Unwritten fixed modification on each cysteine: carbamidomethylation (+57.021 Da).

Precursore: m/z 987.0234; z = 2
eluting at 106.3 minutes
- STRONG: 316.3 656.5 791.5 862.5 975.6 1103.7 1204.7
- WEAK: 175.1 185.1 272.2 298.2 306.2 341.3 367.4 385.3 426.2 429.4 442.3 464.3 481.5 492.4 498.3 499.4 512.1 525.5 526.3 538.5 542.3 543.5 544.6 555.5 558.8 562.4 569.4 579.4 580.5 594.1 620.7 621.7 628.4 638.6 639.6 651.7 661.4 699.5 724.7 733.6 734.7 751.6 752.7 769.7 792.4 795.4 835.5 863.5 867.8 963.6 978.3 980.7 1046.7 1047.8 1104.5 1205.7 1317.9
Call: TTLINLLTGALAPDSGEMR, 99%
PTMs: none; Chemical formula: C84H145N23O29S; Mass error: +1.2 ppm; Explained intensity: 71%; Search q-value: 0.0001; Precursor neutral mass: 1972.032 Da
Fragment ions:
ion	m/z
y2	306.2
y4	492.4
y5	579.4
y7	791.5
y8	862.5
y9	975.6
y10	1046.7
y11	1103.7
y12	1204.7
y13	1317.9
b3	316.3
b4	429.4
b5	543.5
b6	656.5
b7	769.7
y5-NH3	562.4
b2-H2O	185.1
b3-H2O	298.2
b5-H2O	525.5
b6-H2O	638.6
b7-H2O	751.6
b7-NH3	752.7
b10-H2O	980.7
parent-H2O^2	978.3
y5 isotope	580.5
y7 isotope	792.4
y8 isotope	863.5
y10 isotope	1047.8
y11 isotope	1104.5
y12 isotope	1205.7

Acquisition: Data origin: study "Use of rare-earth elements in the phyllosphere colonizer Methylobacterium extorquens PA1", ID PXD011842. Sample source (organism): Methylorubrum extorquens PA1. Sample conditions: strain: PA1; material: bacterial cells. Digest: trypsin. Which instrument and fragmentation? Orbitrap Fusion and HCD. Fragments were measured at unit resolution, so match them within 0.5 m/z.